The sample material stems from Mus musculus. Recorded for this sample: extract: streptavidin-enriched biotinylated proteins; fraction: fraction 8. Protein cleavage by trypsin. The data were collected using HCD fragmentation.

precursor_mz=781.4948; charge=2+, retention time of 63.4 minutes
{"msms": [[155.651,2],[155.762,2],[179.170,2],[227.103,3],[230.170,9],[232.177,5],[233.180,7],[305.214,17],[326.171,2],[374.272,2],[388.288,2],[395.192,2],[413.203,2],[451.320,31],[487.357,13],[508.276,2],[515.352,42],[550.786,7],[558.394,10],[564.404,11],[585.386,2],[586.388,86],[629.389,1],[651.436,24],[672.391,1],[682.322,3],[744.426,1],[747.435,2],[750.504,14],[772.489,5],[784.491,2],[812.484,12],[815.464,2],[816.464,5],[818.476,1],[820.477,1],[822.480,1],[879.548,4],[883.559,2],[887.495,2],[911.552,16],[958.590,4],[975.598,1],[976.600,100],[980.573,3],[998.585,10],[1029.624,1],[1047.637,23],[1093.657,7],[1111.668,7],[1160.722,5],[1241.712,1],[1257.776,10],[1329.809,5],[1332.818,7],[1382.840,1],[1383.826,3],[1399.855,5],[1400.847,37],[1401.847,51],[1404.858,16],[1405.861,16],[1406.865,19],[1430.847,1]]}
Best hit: [TMTpro]-PLAPEVSIK[TMTpro]
ID confidence: 99%
Mods: a TMTpro tag on the N-terminus and a TMTpro tag on K9; Precursor error: +0.9 ppm; Matched intensity: 66%; Backbone bonds with an ion: 8 of 8; Source protein: Multifunctional protein CAD (Cad, B2RQC6); Neutral mass: 1560.975 Da
Ions assigned: 227.103 (internal-PE); 305.214 (cleaved tag); 326.171 (internal-PEV); 374.272 (a1); 413.203 (internal-PEVS); 451.320 (y1); 487.357 (a2); 515.352 (b2); 558.394 (a3); 564.404 (y2); 586.388 (b3); 651.436 (y3); 750.504 (y4); 772.489 (parent-H2O++); 784.491 (a5); 812.484 (b5); 879.548 (y5); 883.559 (a6); 911.552 (b6); 958.590 (y6-H2O); 976.600 (y6); 980.573 (b7-H2O); 998.585 (b7); 1029.624 (y7-H2O); 1047.637 (y7); 1093.657 (b8-H2O); 1111.668 (b8); 1160.722 (y8)